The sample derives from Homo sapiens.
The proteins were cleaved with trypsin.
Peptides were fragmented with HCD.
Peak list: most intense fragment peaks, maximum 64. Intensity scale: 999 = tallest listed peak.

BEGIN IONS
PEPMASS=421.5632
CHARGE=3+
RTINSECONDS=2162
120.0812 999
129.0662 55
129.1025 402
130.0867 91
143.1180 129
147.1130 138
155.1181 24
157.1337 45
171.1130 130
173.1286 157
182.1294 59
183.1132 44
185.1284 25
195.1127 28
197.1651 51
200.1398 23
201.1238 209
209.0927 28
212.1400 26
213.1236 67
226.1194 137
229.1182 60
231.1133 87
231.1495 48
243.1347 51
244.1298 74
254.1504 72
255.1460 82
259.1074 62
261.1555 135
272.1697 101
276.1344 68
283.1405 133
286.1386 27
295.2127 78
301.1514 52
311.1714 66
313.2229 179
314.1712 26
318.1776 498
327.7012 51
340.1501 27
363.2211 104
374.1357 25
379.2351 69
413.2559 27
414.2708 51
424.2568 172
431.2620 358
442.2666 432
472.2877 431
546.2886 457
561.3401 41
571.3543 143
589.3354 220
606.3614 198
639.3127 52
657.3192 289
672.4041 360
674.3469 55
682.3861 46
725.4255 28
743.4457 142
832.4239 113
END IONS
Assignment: KALEFQDLGNK
Posterior probability: 0.99
PTMs: none
Formula: C56H91N15O18
Mass error: +0.9 ppm
Backbone bonds with an ion: 9 of 10
Residues whose order the peaks leave open: K1-A2
Annotation:
120.0812: F immonium
129.1025: y_1-H2O
130.0867: y_1-NH3
143.1180: internal LG-CO
147.1130: y_1
157.1337: internal AL-CO
171.1130: internal LG
182.1294: b_2-H2O
183.1132: b_2-NH3
185.1284: internal AL
200.1398: b_2
201.1238: internal DL-CO
213.1236: b_4-NH3^2
229.1182: internal DL
243.1347: internal LE
244.1298: y_2-NH3
261.1555: y_2
276.1344: internal FQ
286.1386: internal DLG
295.2127: b_3-H2O
301.1514: y_3-NH3
313.2229: b_3
314.1712: internal ALE
318.1776: y_3
414.2708: a_4
424.2568: b_4-H2O
431.2620: y_4
442.2666: b_4
546.2886: y_5
561.3401: a_5
589.3354: b_5
657.3192: y_6-NH3
674.3469: y_6
832.4239: b_7